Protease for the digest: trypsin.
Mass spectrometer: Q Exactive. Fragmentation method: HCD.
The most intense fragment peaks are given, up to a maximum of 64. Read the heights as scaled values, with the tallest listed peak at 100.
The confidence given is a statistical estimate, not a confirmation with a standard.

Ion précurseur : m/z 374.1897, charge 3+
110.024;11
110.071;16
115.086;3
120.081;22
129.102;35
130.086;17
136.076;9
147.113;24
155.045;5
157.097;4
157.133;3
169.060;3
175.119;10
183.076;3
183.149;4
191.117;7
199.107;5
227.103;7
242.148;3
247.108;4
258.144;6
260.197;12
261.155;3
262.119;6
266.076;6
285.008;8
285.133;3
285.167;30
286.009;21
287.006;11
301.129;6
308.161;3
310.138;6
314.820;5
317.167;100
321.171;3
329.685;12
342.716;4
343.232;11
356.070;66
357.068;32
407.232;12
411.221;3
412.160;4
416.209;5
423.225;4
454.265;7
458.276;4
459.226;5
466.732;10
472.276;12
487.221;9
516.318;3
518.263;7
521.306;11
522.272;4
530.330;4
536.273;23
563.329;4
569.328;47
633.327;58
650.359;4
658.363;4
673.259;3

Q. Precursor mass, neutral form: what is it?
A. Using (m/z − 1.00728) × 3, the mass is 1119.547 Da.

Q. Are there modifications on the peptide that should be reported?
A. Modifications to report: none.

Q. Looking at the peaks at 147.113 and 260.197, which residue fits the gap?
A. Difference 113.084, in line with leucine or isoleucine (L/I) (residue mass 113.084).

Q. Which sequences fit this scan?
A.
1. NGQYHFNLK [0.98]

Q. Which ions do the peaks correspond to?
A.
147.113: y_1
260.197: y_2
521.306: y_4
261.155: y_4++
658.363: y_5
329.685: y_5++
411.221: y_6++
317.167: y_7+++
129.102: y_1-H2O
130.086: y_1-NH3
321.171: y_5-NH3++
466.732: y_7-NH3++
155.045: b_2-NH3
110.071: immonium H
120.081: immonium F
136.076: immonium Y